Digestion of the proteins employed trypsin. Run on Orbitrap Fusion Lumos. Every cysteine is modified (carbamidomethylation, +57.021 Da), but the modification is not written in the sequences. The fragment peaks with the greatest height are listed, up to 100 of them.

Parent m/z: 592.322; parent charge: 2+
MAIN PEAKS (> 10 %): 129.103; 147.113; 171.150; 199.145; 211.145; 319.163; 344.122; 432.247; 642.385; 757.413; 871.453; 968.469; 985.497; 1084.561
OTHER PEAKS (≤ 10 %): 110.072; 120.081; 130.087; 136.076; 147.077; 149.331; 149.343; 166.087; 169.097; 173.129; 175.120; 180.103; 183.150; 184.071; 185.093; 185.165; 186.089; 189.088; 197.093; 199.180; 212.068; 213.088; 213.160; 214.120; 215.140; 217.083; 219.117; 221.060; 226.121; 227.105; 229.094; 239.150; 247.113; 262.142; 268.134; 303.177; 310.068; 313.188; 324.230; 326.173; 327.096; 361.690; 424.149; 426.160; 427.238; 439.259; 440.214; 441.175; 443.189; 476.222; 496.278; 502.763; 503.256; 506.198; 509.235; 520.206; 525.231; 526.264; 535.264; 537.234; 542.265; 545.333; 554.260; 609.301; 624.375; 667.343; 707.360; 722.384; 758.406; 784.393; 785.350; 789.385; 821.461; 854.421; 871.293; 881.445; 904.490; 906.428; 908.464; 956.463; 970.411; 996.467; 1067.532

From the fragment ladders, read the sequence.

With a charge of 2+, the precursor at m/z 592.322 amounts to 1182.629 Da as a neutral molecule.

Start at 19.018 (water plus a proton) and follow the y series from the C-terminus:
y1 147.113: +128.095 = K
y2 262.142: +115.029 = D
y3 319.163: +57.021 = G
y4 432.247: +113.084 = L/I
y5 545.333: +113.086 = L/I
y6 642.385: +97.052 = P
y7 757.413: +115.028 = D
y8 871.453: +114.040 = N
y9 985.497: +114.044 = N
y10 1084.561: +99.064 = V
From the final y ion to the full peptide (MH+): 99.08 = V

b fragments, read from the N-terminus, starting with one proton (1.007):
b2 199.145: +198.138 = perhaps V + V
b3 313.188: +114.043 = N
b5 542.265: +229.077 = a gap that may be D + N (this step gives no order)

Assigned peptide VVNNDPIIGDK, theoretical mass 1182.624 Da. The mass differences alone cannot distinguish L from I.

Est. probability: 99%
Peak identities:
171.150 → a2
642.385 → y6
985.497 → y9
432.247 → y4
319.163 → y3
199.145 → b2
871.453 → y8
968.469 → y9-17
757.413 → y7
147.113 → y1
344.122 → internal NND
129.103 → y1-18
211.145 → internal PI
1084.561 → y10
229.094 → internal NN
496.278 → internal PIIGD
214.120 → internal VN
183.150 → internal PI-28
313.188 → b3
130.087 → y1-17
324.230 → internal PII
441.175 → internal NNDP
545.333 → y5
326.173 → internal DPI
213.088 → internal DP
1067.532 → y10-17
262.142 → y2
624.375 → y6-18
443.189 → internal VNND
854.421 → y8-17
440.214 → internal NDPI
525.231 → b5-17
542.265 → b5
904.490 → b9-18
439.259 → internal DPII
185.093 → internal DP-28